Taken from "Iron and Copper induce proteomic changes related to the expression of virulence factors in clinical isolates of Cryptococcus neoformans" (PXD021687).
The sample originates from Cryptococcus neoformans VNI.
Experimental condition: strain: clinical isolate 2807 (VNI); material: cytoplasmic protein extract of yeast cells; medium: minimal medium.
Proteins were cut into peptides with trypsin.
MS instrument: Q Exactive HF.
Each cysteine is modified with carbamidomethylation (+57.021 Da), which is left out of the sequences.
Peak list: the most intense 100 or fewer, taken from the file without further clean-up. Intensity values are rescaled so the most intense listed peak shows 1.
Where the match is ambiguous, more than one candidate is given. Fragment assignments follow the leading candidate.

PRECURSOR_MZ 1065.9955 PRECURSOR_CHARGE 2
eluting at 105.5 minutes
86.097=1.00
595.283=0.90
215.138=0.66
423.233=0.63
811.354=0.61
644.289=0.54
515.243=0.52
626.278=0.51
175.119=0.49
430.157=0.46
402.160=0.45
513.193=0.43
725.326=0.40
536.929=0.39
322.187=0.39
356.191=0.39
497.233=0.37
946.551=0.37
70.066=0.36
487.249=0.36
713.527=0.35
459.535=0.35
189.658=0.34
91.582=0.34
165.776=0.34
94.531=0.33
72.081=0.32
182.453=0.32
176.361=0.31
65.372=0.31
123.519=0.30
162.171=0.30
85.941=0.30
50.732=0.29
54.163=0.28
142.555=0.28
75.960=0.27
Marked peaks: y(1) +R at 175.12 | y(2) +F at 322.19 | y(3) +T at 423.23 | y(5) +GD at 595.28 | y(7) +SE at 811.35 | b(2) +IT at 215.14 | b(6) at 515.24 | b(7) +E at 644.29 | b(6)-H2O at 497.23 | b(7)-H2O at 626.28 | a(6) at 487.25 | imm L/I at 86.10
Ranking:
1) ITDGGAEYALDTISEGDTFR (90%)
Modifications: none
Molecular formula: C91H139N23O36
Matched intensity: 45%
Bond coverage: 8 of 19
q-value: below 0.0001
Taxon: Cryptococcus neoformans
Residues whose order the peaks leave open: I1-T2, D3-A6, Y8-I13, S14-E15, G16-D17